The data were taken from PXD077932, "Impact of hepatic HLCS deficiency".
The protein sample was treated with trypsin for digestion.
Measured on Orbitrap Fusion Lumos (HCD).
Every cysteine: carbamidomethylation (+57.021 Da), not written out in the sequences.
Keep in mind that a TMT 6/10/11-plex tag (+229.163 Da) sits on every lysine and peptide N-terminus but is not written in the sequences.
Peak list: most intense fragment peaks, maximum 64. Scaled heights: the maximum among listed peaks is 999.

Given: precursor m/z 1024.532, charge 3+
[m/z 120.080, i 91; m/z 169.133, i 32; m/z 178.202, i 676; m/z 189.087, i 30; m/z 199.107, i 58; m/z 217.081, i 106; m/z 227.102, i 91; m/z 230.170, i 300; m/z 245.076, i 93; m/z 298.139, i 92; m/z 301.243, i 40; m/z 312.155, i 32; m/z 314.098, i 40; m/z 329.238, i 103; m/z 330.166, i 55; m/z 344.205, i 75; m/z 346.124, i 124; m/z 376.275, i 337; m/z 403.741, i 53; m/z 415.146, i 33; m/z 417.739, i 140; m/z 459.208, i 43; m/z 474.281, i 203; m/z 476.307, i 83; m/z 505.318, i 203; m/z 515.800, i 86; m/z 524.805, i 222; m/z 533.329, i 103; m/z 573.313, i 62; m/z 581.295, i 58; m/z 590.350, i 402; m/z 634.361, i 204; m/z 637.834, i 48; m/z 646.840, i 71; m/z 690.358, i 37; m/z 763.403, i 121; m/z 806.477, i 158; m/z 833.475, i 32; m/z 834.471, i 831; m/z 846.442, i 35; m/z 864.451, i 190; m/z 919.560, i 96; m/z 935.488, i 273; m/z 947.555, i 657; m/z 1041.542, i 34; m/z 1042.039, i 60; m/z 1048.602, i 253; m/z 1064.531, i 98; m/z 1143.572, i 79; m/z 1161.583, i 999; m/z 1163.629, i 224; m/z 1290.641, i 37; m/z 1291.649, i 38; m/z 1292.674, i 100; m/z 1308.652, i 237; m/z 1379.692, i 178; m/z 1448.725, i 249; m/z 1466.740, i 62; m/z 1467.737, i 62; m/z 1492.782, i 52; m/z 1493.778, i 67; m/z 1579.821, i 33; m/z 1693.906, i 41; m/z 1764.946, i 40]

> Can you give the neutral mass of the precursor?
3070.574 Da; that is (m/z − 1.00728) times 3.

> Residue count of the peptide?
Peptide length = 24 residues.

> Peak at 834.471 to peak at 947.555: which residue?
Gap of 113.084 observed, consistent with residue mass 113.084 for leucine or isoleucine (L/I).

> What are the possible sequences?
VFGGPFLTDESSLLAFPEATEEEK
Certainty: 0.99

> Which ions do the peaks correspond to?
Imm-F (120.080), internal TD-CO (189.087), internal PE-CO (199.107), internal TD (217.081), internal PE (227.102), tag ion (230.170), internal DE (245.076), internal PEA (298.139), a1 (301.243), internal LTD-H2O (312.155), b1 (329.238), internal LTD (330.166), internal TDE (346.124), y1 (376.275), internal LTDE (459.208), b2 (476.307), y2 (505.318), b3 (533.329), y8(2+) (581.295), b4 (590.350), y3 (634.361), y4 (763.403), a6 (806.477), b6 (834.471), y5-H2O (846.442), y5 (864.451), a7 (919.560), y6 (935.488), b7 (947.555), b8 (1048.602), y7 (1064.531), y8-H2O (1143.572), y8 (1161.583), b9 (1163.629), y9-H2O (1290.641), y9-H2O isotope (1291.649), b10 (1292.674), y9 (1308.652), b11 (1379.692), b12-H2O (1448.725), b12 (1466.740), b12 isotope (1467.737), y11 (1492.782), y11 isotope (1493.778), b13 (1579.821)

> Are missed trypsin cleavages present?
No missed cleavages.

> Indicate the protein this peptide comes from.
Carboxylesterase 3A (Ces3a, Q63880), residues 467 to 490; it is shared, with other genes numbering 1.

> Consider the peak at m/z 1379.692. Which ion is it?
For m/z 1379.692, the assignment is b11: the first 11 residues (VFGGPFLTDES), charge 1+.